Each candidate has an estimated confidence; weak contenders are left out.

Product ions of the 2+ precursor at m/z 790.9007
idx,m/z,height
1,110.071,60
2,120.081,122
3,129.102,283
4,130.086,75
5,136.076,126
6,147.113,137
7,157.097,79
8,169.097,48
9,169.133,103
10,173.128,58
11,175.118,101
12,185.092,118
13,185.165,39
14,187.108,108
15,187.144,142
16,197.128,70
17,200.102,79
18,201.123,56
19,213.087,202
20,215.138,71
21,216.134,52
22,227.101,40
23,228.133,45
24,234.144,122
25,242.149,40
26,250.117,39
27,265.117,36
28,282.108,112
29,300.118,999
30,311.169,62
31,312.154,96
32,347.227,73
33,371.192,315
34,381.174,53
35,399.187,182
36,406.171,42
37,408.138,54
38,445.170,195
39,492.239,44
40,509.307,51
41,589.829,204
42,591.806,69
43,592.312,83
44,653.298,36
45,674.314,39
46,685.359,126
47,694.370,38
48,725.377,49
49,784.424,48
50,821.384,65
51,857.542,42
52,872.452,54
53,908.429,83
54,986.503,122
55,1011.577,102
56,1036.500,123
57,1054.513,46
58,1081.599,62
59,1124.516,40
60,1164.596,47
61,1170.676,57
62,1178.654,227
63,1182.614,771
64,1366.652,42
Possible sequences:
1) SPDVPVNFSEFSKK (confidence 0.95)
Modifications: none
Chemical formula: C72H109N17O23
Calculated monoisotopic mass: 1579.7882 Da
Share of listed intensity explained: 58%
Protein: High mobility group protein B2 (hmgb2b, Q66IB6)
Residues: 31-44
Taxon: Danio rerio
Observed mass: 1579.787 Da
Stretches of unproven order: S1-P2, P5-N7, S9-E10, F11-K13
Annotation:
300.118 b3
1182.614 y10
371.192 a4
129.102 y1-H2O
213.087 PD internal
399.187 b4
147.113 y1
120.081 imm. F
185.092 b2
282.108 b3-H2O
169.133 VP-CO internal
312.154 PDV internal
592.312 y10 2+ 13C
157.097 a2
130.086 y1-NH3
197.128 VP internal
591.806 y10 2+
311.169 PVN internal
872.452 y7
381.174 b4-H2O
216.134 SK internal
509.307 y4
725.377 y6
1164.596 y10-H2O
674.314 PVNFSE internal

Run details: The biological material was derived from Danio rerio. Recorded for this sample: material: whole brain homogenate. Enzymatic digestion was performed using trypsin. MS used: Q Exactive.